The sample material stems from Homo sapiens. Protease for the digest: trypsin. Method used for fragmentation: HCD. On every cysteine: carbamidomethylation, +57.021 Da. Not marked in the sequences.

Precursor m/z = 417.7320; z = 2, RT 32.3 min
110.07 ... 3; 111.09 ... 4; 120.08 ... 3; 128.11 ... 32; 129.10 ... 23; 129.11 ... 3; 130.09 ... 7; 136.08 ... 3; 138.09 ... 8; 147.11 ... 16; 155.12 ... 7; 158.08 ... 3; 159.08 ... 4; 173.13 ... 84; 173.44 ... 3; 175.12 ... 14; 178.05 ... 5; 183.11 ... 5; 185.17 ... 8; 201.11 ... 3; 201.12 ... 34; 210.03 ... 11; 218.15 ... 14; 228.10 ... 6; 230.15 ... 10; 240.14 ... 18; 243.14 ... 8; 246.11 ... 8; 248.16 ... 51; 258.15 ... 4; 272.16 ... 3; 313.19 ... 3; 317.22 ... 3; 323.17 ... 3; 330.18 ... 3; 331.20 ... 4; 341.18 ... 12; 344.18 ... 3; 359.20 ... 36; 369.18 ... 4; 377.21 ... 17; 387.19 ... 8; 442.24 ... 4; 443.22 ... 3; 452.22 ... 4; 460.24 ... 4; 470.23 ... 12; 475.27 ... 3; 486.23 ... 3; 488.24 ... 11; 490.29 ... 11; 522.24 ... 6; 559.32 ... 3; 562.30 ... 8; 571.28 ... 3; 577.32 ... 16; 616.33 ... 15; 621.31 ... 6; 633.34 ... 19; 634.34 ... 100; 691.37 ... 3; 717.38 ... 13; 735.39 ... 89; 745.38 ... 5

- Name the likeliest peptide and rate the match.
  VTGSLETK
How sure: firm, 99%

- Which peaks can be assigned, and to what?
  y1-H2O (129.10) | y1-NH3 (130.09) | y1 (147.11) | TG internal (159.08) | a2 (173.13) | b2-H2O (183.11) | b2 (201.12) | TGS-H2O internal (228.10) | a3 (230.15) | b3-H2O (240.14) | LE internal (243.14) | TGS internal (246.11) | y2 (248.16) | b3 (258.15) | LET internal (344.18) | y3-H2O (359.20) | y3 (377.21) | GSLE internal (387.19) | y4 (490.29) | y5 (577.32) | y6-H2O (616.33) | y6 (634.34) | y7-H2O (717.38) | y7 (735.39)

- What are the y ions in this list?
  y1, y2, y3, y4, y5, y6 and y7.

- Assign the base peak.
  m/z 634.34, ion y6, the last 6 residues (GSLETK), charge 1+.